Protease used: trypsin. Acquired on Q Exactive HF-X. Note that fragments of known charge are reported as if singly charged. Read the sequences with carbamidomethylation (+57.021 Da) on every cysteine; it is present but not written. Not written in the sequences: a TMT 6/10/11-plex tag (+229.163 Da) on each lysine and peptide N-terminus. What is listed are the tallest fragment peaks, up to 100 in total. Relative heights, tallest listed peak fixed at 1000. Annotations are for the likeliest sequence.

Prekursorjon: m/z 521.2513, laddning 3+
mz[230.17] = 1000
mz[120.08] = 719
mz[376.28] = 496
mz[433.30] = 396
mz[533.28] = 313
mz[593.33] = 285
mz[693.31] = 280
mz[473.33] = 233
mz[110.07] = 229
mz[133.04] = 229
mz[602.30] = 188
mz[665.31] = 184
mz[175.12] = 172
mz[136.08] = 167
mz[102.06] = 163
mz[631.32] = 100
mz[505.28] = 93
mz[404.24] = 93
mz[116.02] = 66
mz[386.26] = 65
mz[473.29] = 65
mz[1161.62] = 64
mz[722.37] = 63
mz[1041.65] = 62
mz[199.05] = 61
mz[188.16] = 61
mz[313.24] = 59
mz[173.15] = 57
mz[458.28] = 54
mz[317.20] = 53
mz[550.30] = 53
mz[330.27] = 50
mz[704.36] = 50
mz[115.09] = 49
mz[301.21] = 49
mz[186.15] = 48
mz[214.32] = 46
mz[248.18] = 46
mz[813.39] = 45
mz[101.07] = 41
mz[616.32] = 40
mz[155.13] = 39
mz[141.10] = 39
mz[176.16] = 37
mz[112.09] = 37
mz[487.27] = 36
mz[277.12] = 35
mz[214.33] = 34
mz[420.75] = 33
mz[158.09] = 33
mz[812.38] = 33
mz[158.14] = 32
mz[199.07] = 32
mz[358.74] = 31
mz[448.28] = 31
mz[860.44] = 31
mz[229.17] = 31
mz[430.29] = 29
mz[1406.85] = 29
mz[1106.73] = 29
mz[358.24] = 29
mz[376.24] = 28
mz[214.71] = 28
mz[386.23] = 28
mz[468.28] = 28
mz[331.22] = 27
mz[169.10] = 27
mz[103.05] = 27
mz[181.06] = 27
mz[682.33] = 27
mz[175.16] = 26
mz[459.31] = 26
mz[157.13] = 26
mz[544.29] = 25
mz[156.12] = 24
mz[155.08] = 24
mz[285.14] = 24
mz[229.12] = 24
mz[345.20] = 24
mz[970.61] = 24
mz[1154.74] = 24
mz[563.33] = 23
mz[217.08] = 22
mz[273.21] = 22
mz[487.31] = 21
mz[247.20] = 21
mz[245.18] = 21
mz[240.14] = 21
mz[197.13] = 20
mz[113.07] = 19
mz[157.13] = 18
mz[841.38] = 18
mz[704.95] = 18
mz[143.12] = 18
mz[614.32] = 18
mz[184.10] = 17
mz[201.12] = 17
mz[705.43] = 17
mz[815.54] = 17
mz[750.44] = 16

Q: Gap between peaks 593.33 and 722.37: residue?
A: The step is 129.04; glutamate (E) has residue mass 129.04 and matches it.

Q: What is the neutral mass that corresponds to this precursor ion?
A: In daltons, 1560.732, from (m/z − 1.00728) × 3.

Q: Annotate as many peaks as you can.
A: 376.28: y1 +K | 433.30: y2 +G | 593.33: y3 +C | 722.37: y4 +E | 317.20: b1 +S | 404.24: b2 +S | 533.28: b3 +E | 693.31: b4 +C | 704.36: y4-H2O | 386.23: b2-H2O | 376.24: a2 | 505.28: a3 | 665.31: a4 | 102.06: Imm-E | 120.08: Imm-F | 133.04: Imm-C(cam) | 230.17: intact tag

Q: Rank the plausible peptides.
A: SSECFECGK (confidence 99%)

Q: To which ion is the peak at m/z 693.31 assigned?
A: Identity of m/z 693.31: b4 - the first 4 residues (SSEC), charge 1+.

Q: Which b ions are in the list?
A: b1, b2, b3 and b4.